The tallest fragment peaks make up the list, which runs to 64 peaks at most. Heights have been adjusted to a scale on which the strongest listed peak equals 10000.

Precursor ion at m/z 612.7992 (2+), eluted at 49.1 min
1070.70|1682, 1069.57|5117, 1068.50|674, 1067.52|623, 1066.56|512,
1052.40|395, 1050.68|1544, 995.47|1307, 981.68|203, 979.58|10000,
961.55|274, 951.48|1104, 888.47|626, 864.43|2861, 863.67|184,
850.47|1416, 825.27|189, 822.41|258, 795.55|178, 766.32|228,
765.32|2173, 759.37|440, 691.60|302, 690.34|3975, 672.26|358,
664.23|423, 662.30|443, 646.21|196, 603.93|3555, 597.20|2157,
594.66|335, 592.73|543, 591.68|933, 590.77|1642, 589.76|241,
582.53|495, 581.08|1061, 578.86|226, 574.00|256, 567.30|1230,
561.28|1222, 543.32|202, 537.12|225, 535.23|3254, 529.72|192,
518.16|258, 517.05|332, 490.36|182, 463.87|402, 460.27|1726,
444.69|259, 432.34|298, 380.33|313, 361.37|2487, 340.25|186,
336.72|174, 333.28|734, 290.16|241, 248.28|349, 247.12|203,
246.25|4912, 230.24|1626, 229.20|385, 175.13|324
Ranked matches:
  [+229.1629]-MVTEC[+57.0215]Q[+0.9840]AR 99%
Chemical formula: C46[13C]4H86N13[15N]O17S2; Monoisotopic mass: 1223.5841 Da; Share of listed intensity explained: 61%; Backbone bonds with an ion: 7 of 7; Neutral mass: 1223.584 Da; Stretches of unproven order: none
Matched peaks:
175.13 → y1
229.20 → y2-NH3
246.25 → y2
333.28 → a1
361.37 → b1
432.34 → a2
460.27 → b2
535.23 → y4
543.32 → b3-H2O
561.28 → b3
603.93 → p-H2O++
664.23 → y5
690.34 → b4
765.32 → y6
766.32 → y6 isotope
822.41 → a5
850.47 → b5
864.43 → y7
951.48 → a6
961.55 → b6-H2O
979.58 → b6
1050.68 → b7

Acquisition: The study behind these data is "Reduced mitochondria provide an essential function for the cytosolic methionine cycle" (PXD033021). Sample species: Paratrimastix pyriformis. Proteolytic enzyme: trypsin. For these measurements the instrument was Orbitrap Fusion and fragmentation was done by CID. Low-resolution MS/MS; allow 0.5 m/z on fragment masses.